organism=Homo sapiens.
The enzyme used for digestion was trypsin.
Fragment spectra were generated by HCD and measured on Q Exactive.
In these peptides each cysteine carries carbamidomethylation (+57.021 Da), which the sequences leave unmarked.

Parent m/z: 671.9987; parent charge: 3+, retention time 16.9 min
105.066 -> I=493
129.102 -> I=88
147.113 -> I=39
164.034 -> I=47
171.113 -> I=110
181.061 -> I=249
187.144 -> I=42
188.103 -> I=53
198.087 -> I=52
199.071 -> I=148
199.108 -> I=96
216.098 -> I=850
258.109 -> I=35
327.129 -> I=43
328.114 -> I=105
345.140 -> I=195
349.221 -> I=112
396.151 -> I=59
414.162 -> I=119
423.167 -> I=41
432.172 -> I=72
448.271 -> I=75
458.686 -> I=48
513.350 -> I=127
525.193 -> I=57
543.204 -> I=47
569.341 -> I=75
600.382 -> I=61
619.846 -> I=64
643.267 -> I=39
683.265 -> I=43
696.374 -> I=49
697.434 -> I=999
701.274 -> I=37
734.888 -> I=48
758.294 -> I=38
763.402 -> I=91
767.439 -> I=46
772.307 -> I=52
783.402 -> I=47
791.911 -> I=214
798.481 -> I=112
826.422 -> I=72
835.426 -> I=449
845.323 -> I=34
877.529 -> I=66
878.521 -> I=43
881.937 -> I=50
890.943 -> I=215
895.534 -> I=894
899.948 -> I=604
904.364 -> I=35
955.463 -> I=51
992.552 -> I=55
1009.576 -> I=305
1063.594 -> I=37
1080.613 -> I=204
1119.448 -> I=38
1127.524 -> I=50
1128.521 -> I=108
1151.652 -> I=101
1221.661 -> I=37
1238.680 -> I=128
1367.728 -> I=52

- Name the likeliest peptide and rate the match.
  SQESGGTESAANPTPSPIRK (secure, 99%)

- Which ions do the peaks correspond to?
  129.102 -> y1-H2O, 147.113 -> y1, 171.113 -> PT-CO internal, 188.103 -> a2, 198.087 -> b2-H2O, 199.071 -> b2-NH3, 199.108 -> PT internal, 216.098 -> b2, 258.109 -> QE internal, 327.129 -> b3-H2O, 328.114 -> b3-NH3, 345.140 -> b3, 349.221 -> y6++, 414.162 -> b4-H2O, 432.172 -> b4, 448.271 -> y8++, 513.350 -> y4, 600.382 -> y5, 619.846 -> y12++, 697.434 -> y6, 734.888 -> y14++, 758.294 -> b8-H2O, 763.402 -> y15++, 783.402 -> y16-NH3++, 791.911 -> y16++, 798.481 -> y7, 826.422 -> y17-H2O++, 835.426 -> y17++, 845.323 -> b9-H2O, 877.529 -> y8-H2O, 890.943 -> y18-H2O++, 895.534 -> y8, 899.948 -> y18++, 955.463 -> y19-NH3++, 992.552 -> y9-NH3, 1009.576 -> y9, 1063.594 -> y10-NH3, 1080.613 -> y10, 1119.448 -> b12, 1151.652 -> y11, 1221.661 -> y12-NH3, 1238.680 -> y12, 1367.728 -> y13

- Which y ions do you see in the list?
  y1, y4, y5, y6, y7, y8, y9, y10, y11, y12, y13, y14, y15, y16, y17 and y18.